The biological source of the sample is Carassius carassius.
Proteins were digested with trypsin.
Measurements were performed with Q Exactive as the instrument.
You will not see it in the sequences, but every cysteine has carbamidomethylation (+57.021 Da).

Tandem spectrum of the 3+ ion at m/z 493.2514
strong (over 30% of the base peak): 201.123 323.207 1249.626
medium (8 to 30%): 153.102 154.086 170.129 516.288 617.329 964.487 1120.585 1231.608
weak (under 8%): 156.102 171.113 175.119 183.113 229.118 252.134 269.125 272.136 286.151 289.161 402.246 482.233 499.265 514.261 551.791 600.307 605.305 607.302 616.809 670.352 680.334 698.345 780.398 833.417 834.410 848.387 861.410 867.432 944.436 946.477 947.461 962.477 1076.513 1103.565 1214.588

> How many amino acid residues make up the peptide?
12 residues.

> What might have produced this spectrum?
DIERPSYTNLNR, high

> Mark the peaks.
y(1) = 175.119; a(2) = 201.123; b(2) = 229.118; y(2)-NH3 = 272.136; internal ER = 286.151; y(2) = 289.161; y(3) = 402.246; y(4)-NH3 = 499.265; b(4) = 514.261; y(4) = 516.288; y(9)-H2O++ = 551.791; y(5)-NH3 = 600.307; y(10)-NH3++ = 616.809; a(6) = 670.352; b(6)-H2O = 680.334; b(6) = 698.345; y(6) = 780.398; a(7) = 833.417; b(7) = 861.410; y(7) = 867.432; y(8)-H2O = 946.477; y(8)-NH3 = 947.461; y(8) = 964.487; y(9)-NH3 = 1103.565; y(9) = 1120.585; y(10)-H2O = 1231.608; y(10) = 1249.626

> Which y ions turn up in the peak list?
y1, y2, y3, y4, y6, y7, y8, y9 and y10.

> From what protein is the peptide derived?
Tubulin alpha chain (LOC113072092, A0A6P6MWI8, Carassius auratus), residues 219 to 230; number of other genes with the same peptide: 6.

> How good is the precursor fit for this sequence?
Theory gives m/z 493.2513; the error is then +0.2 ppm.

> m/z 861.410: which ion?
At m/z 861.410 the ion is b(7), which denotes the first 7 residues (DIERPSY), charge 1+.